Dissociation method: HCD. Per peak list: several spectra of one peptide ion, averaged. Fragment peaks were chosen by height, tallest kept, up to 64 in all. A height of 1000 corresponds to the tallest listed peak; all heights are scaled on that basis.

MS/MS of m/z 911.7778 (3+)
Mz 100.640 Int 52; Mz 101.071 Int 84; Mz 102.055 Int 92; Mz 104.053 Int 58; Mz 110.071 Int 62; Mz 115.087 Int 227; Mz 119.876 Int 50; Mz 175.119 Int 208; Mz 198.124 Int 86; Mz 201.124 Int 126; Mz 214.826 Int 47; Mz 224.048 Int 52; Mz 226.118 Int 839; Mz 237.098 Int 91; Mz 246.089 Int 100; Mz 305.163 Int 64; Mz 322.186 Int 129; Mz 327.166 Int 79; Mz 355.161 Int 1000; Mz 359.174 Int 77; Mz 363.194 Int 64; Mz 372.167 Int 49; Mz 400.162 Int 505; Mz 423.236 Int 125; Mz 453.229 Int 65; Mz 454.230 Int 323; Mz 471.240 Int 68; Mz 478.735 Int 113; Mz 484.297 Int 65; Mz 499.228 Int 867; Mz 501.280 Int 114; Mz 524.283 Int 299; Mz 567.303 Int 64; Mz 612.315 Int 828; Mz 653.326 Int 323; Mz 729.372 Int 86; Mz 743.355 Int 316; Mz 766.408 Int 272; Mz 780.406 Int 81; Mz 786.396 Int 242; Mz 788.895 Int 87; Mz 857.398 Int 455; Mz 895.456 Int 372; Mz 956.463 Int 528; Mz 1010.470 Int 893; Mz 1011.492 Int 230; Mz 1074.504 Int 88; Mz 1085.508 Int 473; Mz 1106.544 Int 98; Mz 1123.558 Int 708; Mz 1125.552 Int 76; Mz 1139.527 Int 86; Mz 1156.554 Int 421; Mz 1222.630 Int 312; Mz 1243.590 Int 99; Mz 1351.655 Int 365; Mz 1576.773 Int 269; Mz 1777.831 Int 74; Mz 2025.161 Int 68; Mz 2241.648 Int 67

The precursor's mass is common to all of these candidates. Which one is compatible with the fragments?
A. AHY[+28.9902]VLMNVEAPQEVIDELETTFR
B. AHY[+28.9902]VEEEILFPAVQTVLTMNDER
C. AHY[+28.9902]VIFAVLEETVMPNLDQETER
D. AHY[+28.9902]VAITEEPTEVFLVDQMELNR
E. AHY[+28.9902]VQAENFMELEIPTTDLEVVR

AHY[+28.9902]VLMNVEAPQEVIDELETTFR, listed as A.

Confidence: 99%
Peak labels: {"y1": 175.119, "y2": 322.186, "y3": 423.236, "y4": 524.283, "y5": 653.326, "y5^2": 327.166, "y6": 766.408, "y7": 895.456, "y8": 1010.470, "y9": 1123.558, "y10": 1222.630, "y11": 1351.655, "y13": 1576.773, "y13^2": 788.895, "y2-NH3": 305.163, "y9-NH3": 1106.544, "b10-H2O": 1139.527, "internal-PQE": 355.161, "internal-LMN": 359.174, "internal-PQEV": 454.230, "internal-IDEL": 471.240, "imm Q": 101.071, "imm E": 102.055, "imm M": 104.053, "imm H": 110.071}